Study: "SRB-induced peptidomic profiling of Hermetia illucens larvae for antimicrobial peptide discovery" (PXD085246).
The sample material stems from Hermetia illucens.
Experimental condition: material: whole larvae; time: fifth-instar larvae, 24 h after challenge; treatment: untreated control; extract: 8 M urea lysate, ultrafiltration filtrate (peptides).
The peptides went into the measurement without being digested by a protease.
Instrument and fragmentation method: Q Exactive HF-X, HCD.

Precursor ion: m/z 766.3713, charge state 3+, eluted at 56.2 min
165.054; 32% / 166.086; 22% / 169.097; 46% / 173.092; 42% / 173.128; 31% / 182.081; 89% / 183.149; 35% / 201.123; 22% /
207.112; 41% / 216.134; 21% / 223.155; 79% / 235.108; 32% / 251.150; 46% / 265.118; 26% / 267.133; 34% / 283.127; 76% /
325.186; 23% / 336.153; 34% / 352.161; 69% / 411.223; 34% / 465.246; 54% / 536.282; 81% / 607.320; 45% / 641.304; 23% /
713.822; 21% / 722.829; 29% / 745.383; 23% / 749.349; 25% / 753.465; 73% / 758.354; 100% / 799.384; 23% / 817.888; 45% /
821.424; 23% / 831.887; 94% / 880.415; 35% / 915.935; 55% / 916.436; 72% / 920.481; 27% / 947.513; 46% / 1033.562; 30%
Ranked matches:
- YASSYNAHAIAHSAAFPAIATY, 0.90
Formula: C106H149N27O31
Bonds covered: 8 of 21
Residues whose order the peaks leave open: Y1-A2, S3-A14, I19-A20
Explained peaks:
165.054; 32% (n/a) / 166.086; 22% (n/a) / 169.097; 46% (n/a) / 173.092; 42% (n/a) / 173.128; 31% (n/a) / 182.081; 89% (y1) / 183.149; 35% (n/a) / 201.123; 22% (n/a) /
207.112; 41% (a2) / 216.134; 21% (n/a) / 223.155; 79% (n/a) / 235.108; 32% (b2) / 251.150; 46% (n/a) / 265.118; 26% (y2-H2O) / 267.133; 34% (n/a) / 283.127; 76% (y2) /
325.186; 23% (n/a) / 336.153; 34% (y3-H2O) / 352.161; 69% (n/a) / 411.223; 34% (n/a) / 465.246; 54% (n/a) / 536.282; 81% (n/a) / 607.320; 45% (n/a) / 641.304; 23% (n/a) /
713.822; 21% (b14-H2O++) / 722.829; 29% (b14++) / 745.383; 23% (n/a) / 749.349; 25% (b15-H2O++) / 753.465; 73% (n/a) / 758.354; 100% (b15++) / 799.384; 23% (n/a) / 817.888; 45% (n/a) /
821.424; 23% (n/a) / 831.887; 94% (b16++) / 880.415; 35% (b17++) / 915.935; 55% (b18++) / 916.436; 72% (b18++ iso1) / 920.481; 27% (n/a) / 947.513; 46% (n/a) / 1033.562; 30% (n/a)